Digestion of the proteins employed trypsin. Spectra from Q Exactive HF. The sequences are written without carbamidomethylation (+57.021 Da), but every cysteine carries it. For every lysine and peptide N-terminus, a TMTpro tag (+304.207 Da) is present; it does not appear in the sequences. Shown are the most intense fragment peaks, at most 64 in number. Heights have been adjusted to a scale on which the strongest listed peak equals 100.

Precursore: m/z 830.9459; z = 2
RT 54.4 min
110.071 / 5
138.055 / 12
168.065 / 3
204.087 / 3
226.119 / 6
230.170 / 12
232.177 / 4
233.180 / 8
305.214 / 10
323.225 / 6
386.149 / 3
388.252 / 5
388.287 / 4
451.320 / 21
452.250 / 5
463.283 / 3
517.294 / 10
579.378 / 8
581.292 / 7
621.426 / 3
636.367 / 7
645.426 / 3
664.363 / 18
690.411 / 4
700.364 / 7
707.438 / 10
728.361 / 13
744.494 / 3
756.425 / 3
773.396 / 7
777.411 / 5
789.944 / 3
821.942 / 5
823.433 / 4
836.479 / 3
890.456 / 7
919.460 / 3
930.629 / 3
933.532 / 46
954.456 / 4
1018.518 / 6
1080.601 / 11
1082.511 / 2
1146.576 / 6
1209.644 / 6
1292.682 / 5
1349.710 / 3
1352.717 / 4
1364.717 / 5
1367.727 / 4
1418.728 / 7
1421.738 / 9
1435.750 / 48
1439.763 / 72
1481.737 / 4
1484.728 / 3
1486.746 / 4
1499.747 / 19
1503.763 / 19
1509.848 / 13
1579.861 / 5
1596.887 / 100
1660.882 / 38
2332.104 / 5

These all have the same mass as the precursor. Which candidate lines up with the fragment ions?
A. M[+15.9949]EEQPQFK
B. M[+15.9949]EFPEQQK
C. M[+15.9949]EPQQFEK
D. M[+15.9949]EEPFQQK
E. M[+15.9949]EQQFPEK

Which one? B, M[+15.9949]EFPEQQK. b and y ions matched: 5 for A, 12 for B, 5 for C, 9 for D and 5 for E.

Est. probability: 0.99
Explained peaks: y5 933.532 | prec 1660.882 | y1 451.320 | b3-CH4SO 664.363 | b3 728.361 | y6 1080.601 | intact tag 305.214 | b2-CH4SO 517.294 | y3 707.438 | y2 579.378 | b2 581.292 | b5-CH4SO 890.456 | a3 700.364 | b6-CH4SO 1018.518 | y7 1209.644 | b7-CH4SO 1146.576 | b1 452.250 | prec-H2O++ 821.942 | y3-NH3 690.411 | b5 954.456 | y4 836.479 | b6 1082.511